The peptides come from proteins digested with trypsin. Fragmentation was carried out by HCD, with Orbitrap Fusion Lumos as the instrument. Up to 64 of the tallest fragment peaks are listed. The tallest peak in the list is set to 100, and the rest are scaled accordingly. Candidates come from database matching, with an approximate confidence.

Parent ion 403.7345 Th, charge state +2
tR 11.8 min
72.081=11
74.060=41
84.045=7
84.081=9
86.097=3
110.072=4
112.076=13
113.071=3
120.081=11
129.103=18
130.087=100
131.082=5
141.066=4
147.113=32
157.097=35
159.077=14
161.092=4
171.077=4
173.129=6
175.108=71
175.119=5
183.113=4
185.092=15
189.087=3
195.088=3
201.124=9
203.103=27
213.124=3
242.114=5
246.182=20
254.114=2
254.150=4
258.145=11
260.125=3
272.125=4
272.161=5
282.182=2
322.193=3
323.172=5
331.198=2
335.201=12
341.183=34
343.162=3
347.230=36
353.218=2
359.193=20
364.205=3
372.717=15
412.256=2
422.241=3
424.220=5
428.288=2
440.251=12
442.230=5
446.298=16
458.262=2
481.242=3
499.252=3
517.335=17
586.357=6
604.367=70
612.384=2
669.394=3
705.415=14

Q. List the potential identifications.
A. TTSAVTVK
ID confidence: 99%

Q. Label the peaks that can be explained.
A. 147.113 y1, 246.182 y2, 347.230 y3, 446.298 y4, 517.335 y5, 604.367 y6, 705.415 y7, 203.103 b2, 129.103 y1-H2O, 130.087 y1-NH3, 428.288 y4-H2O, 586.357 y6-H2O, 185.092 b2-H2O, 272.125 b3-H2O, 343.162 b4-H2O, 442.230 b5-H2O, 74.060 a1, 175.108 a2, 131.082 internal SA-CO, 141.066 internal SA-H2O, 159.077 internal SA, 161.092 internal TS-CO, 171.077 internal TS-H2O, 173.129 internal VT-CO, 183.113 internal VT-H2O, 189.087 internal TS, 201.124 internal VT, 242.114 internal TSA-H2O, 254.150 internal AVT-H2O, 258.145 internal SAV, 260.125 internal TSA, 272.161 internal AVT, 359.193 internal TSAV, 72.081 imm. V, 84.081 imm. K-NH3

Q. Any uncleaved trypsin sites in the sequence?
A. None.

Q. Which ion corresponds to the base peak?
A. The ion y1-NH3 accounts for m/z 130.087: the last residue (K), charge 1+ after loss of ammonia.